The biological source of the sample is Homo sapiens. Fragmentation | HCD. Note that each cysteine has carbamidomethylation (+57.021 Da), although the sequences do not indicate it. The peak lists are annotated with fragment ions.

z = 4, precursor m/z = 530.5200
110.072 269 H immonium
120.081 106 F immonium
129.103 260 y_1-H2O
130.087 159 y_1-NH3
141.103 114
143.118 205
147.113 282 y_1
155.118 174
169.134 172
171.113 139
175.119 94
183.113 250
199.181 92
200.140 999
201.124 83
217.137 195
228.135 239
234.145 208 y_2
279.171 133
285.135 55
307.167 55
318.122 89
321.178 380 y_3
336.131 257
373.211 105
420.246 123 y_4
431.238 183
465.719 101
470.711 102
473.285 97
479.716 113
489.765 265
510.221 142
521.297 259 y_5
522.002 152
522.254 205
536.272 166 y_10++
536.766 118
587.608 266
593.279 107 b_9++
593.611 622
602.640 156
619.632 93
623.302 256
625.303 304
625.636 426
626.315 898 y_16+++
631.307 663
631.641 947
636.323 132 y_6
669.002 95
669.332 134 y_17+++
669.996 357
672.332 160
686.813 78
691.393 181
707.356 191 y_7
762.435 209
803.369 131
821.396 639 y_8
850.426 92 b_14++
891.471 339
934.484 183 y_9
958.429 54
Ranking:
#1 LQ[+0.9840]FQIKECHLNADTVSSK | moderate
#2 LQFQ[+0.9840]IKECHLNADTVSSK | very low
Too few site-determining ions to place the modification firmly.
Source protein: AP-2 complex subunit beta (AP2B1, P63010) | Taxon: Homo sapiens